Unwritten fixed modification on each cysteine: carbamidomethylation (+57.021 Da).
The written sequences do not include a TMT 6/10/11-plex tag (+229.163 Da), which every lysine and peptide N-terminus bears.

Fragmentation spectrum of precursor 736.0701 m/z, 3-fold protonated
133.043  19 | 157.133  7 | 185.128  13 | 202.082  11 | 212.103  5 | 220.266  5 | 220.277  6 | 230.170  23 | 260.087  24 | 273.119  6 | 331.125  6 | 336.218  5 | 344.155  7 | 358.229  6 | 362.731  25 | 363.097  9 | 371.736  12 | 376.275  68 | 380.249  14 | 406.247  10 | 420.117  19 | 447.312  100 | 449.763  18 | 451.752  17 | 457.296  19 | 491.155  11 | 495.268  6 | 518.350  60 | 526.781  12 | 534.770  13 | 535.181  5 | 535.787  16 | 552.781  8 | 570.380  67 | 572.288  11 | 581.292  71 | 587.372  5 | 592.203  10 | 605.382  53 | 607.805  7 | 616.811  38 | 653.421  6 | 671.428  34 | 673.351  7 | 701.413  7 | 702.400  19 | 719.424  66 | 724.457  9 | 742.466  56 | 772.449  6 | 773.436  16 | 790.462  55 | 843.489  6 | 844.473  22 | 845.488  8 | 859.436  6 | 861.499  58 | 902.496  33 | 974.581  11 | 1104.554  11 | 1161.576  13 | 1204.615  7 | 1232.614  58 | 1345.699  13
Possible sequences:
  QVITACSDGAIAANSAAK (firm)
Matched intensity: 75%; Bonds covered: 16 of 17; Measured neutral mass: 2205.188 Da; Order not shown by the fragments: S7-D8
Peak assignments:
133.043	C(cam) immonium
157.133	int(AI-CO)
185.128	int(AI)
202.082	int(NS)
230.170	whole tag
260.087	int(SDG)
273.119	int(ANS)
331.125	int(SDGA)
344.155	int(AANS)
358.229	b1
363.097	int(CSD)
376.275	y1
420.117	int(CSDG)
447.312	y2
457.296	b2
518.350	y3
570.380	b3
587.372	y4-H2O
605.382	y4
653.421	b4-H2O
671.428	b4
701.413	y5-H2O
702.400	y5-NH3
719.424	y5
724.457	b5-H2O
742.466	b5
772.449	y6-H2O
773.436	y6-NH3
790.462	y6
843.489	y7-H2O
844.473	y7-NH3
861.499	y7
902.496	b6
974.581	y8
1104.554	b8
1161.576	b9
1204.615	a10
1232.614	b10
1345.699	b11

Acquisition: The sample was sourced from Oceanidesulfovibrio marinus. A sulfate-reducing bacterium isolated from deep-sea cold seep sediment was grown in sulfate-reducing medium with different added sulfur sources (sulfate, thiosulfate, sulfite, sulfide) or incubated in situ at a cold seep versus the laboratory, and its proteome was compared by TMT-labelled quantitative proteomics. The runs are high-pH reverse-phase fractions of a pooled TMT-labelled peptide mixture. Conditions of this sample: run type: fraction series; strain: CS1; material: cells. Protein cleavage by trypsin. How were the spectra acquired? On Q Exactive Plus, using HCD.